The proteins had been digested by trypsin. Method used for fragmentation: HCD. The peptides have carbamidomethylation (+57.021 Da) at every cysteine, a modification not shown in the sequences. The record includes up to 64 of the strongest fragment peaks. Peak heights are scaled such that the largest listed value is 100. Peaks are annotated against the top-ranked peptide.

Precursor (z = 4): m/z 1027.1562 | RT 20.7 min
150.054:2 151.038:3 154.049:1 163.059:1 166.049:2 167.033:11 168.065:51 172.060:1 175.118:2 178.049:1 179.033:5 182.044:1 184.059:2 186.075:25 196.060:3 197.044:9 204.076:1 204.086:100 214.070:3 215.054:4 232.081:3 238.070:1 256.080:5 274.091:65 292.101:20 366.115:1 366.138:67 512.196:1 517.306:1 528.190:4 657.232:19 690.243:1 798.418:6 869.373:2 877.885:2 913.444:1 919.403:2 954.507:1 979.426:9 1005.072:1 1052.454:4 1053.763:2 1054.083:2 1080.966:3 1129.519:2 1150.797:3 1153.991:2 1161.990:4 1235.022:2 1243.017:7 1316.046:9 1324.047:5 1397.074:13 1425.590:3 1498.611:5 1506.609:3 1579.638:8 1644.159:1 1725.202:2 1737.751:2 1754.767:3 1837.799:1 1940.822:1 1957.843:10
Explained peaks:
y1	175.118
y4	517.306
y7	798.418
y8	913.444
y10	1129.519
HexNAc-2H2O oxonium	168.065
HexNAc-H2O oxonium	186.075
HexNAc oxonium	204.086
NeuAc-H2O oxonium	274.091
NeuAc oxonium	292.101
HexHexNAc oxonium	366.138
HexHexNAcFuc oxonium	512.196
Hex2HexNAc oxonium	528.190
HexHexNAcNeuAc oxonium	657.232
Y0^2	877.885
Y1^2	979.426
Y1+Fuc^2	1052.454
Y2^2	1080.966
Y2+Fuc^2	1153.991
Y3^2	1161.990
Y4^2	1243.017
Y5^2	1324.047
Y0	1754.767
Y1	1957.843
Leading candidate: GYYN(+2350.83)QSEDGSHTLQR 90%
Modified residues: an N-glycan of composition HexNAc4Hex5Fuc1NeuAc2 on N4
Elemental formula: C163H253N29O93
Calculated mass: 4104.5959 Da
Matched intensity: 77%
Bond coverage: 5 of 14
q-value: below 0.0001
Precursor neutral mass: 4104.596 Da
Order not shown by the fragments: G1-Q5, S6-E7, G9-H11, T12-Q14